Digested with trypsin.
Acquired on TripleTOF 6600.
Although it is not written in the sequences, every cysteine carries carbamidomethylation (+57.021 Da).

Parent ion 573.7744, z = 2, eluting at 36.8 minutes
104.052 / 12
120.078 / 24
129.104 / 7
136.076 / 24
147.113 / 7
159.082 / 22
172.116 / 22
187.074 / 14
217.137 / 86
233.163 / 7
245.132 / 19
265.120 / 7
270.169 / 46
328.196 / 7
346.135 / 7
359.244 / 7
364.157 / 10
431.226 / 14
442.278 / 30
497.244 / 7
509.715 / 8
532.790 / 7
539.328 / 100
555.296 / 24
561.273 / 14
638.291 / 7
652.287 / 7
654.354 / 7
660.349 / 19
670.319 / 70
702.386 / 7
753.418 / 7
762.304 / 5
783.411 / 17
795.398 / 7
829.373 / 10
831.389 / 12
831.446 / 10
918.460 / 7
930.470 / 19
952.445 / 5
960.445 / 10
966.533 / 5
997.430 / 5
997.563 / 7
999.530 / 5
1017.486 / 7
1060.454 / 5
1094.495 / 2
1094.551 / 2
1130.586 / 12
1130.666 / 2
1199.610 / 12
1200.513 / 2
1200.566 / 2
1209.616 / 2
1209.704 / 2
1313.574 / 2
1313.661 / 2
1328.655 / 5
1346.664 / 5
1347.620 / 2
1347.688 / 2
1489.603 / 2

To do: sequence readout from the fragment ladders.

The precursor sits at m/z 573.7744 with charge 2+, so the neutral mass is 1145.534 Da.

y ladder, read from the C-terminal end, beginning with water plus a proton (19.018):
y1 147.113: +128.095 = K
y 555.296: +408.183 = a gap (residues unknown)
y 670.319: +115.023 = D
y 783.411: +113.092 = L/I
y 930.470: +147.059 = F
y 1017.486: +87.016 = S
MH+ - last y ion: 129.06 = E

These singly charged ions give only part of the sequence: ESFLD<gap 408.183>K. Any L could be I.

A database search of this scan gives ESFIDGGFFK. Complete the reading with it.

The gap of 408.183 is GGFF, calculated 408.180.
Whole peptide: calculated 1145.539 Da, measured 1145.534.

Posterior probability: 99%
Matched peaks:
Imm-F: 120.078
y1-H2O: 129.104
y1: 147.113
b3-H2O: 346.135
b3: 364.157
y5: 555.296
y6: 670.319
y7: 783.411
y8: 930.470
y9: 1017.486